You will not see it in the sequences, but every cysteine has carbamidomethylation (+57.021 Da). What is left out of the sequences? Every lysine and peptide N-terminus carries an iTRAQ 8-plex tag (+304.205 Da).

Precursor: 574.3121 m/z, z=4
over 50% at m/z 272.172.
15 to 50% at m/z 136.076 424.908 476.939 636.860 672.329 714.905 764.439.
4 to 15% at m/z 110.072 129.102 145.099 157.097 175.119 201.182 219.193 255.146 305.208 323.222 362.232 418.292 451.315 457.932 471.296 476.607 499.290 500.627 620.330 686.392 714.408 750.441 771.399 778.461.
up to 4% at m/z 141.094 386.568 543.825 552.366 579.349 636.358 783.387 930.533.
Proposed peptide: GSGNYAQVIAHNPETK 90%
PTMs: only the fixed ones
Chemical formula: C86[13C]14H160N28[15N]2O31
Calculated mass: 2293.2276 Da
Matched intensity: 15%
Backbone bonds with an ion: 6 of 15
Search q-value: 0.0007
Order not shown by the fragments: S2-N4, A6-N12, P13-E14
Peaks accounted for: 110.072 [imm(H)] | 136.076 [imm(Y)] | 362.232 [b1] | 451.315 [y1] | 552.366 [y2] | 620.330 [b4] | 778.461 [y4] | 783.387 [b5]

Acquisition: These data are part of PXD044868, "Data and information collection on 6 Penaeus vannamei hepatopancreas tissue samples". The sample derives from Penaeus vannamei. Recorded for this sample: material: hepatopancreas; treatment: white spot syndrome virus infection; time: 12 h post infection. Enzyme used for proteolysis: trypsin. What were the spectra measured on? Q Exactive HF.